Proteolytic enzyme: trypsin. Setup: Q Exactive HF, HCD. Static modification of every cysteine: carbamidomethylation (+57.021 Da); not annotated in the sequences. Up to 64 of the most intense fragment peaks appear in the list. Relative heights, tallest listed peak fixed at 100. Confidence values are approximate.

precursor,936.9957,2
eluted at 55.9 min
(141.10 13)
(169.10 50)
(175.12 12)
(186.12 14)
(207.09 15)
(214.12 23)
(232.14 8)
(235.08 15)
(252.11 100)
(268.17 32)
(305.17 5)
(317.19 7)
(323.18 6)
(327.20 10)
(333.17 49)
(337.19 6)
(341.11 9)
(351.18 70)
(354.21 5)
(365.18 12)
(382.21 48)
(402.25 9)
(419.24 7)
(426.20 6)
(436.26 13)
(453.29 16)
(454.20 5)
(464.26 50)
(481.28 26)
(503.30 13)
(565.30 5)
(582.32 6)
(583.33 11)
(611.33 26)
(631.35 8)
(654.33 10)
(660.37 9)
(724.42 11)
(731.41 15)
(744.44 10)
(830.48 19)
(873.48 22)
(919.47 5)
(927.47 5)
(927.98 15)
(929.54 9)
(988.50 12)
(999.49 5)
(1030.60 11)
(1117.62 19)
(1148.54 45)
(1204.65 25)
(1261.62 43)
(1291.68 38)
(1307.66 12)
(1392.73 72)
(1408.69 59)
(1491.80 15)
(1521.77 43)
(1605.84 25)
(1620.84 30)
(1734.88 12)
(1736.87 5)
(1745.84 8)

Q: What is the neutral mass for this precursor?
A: It comes to 1871.977 Da, via (m/z − 1.00728) × 2.

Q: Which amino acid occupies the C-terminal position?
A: R (arginine).

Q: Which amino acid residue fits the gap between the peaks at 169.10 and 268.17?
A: A difference of 99.07 is observed; it matches valine (V), residue mass 99.07.

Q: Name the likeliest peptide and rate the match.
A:
- PAVNVTSSSTVVATLEAAR, probability 90%

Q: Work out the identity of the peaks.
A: y1 (175.12); y3 (317.19); y6 (660.37); y7 (731.41); y8 (830.48); y9 (929.54); y10 (1030.60); y11 (1117.62); y12 (1204.65); y13 (1291.68); y14 (1392.73); y15 (1491.80); y16 (1605.84); b2 (169.10); b3 (268.17); b4 (382.21); b5 (481.28); b6 (582.32); b4-NH3 (365.18); b6-NH3 (565.30); a2 (141.10); a4 (354.21); a5 (453.29)

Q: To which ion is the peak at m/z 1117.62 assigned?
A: The signal at m/z 1117.62 corresponds to y11, namely the last 11 residues (STVVATLEAAR), charge 1+.

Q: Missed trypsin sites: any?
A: Missed sites: 0.

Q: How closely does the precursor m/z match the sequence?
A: From the calculated m/z, 937.0049, an error of -9.8 ppm follows.